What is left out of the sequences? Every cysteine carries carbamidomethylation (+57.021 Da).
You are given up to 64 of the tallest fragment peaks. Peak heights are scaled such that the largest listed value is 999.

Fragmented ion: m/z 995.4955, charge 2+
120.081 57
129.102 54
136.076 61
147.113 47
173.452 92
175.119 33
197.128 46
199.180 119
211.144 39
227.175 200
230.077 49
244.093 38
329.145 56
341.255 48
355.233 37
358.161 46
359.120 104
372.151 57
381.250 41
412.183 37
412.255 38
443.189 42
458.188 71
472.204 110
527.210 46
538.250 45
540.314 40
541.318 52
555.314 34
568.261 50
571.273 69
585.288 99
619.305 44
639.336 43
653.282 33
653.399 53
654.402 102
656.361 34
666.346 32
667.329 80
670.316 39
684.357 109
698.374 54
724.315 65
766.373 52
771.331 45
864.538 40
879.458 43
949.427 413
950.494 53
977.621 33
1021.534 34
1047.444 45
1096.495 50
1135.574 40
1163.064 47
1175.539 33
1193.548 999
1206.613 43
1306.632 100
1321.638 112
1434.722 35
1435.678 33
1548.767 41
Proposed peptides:
#1 LLVNDEIPFPQADDFEK: confident
Modified residues: none | Error: +1.7 ppm | Explained intensity: 63% | Cleavages seen: 10 of 16 | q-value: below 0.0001 | Protein: Mu-like prophage protein gp29 (SMUL_1788, A0AA86DYB3) | Protein's organism: Sulfurospirillum multivorans | Precursor neutral mass: 1988.976 Da | Order not shown by the fragments: V3-D5, P10-Q11, D14-E16
Ions assigned:
m/z 147.113: y1
m/z 538.250: y4
m/z 653.282: y5
m/z 724.315: y6
m/z 949.427: y8
m/z 1096.495: y9
m/z 1193.548: y10
m/z 1306.632: y11
m/z 1435.678: y12
m/z 227.175: b2
m/z 555.314: b5
m/z 684.357: b6
m/z 129.102: y1-H2O
m/z 1175.539: y10-H2O
m/z 666.346: b6-H2O
m/z 667.329: b6-NH3
m/z 1434.722: b13-H2O
m/z 199.180: a2
m/z 656.361: a6
m/z 211.144: int. IP
m/z 230.077: int. ND
m/z 329.145: int. VND
m/z 358.161: int. DEI
m/z 359.120: int. NDE
m/z 412.183: int. PQAD
m/z 458.188: int. VNDE
m/z 472.204: int. NDEI
m/z 527.210: int. PQADD
m/z 120.081: Imm-F

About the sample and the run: Organisms in this study: Sulfurospirillum multivorans and Sulfurospirillum cavolei NBRC 109482. The sample: material: cells; extract: crude extract, short SDS gel cleanup. Digestion was done with trypsin. How were the spectra acquired? On Orbitrap Fusion, using HCD.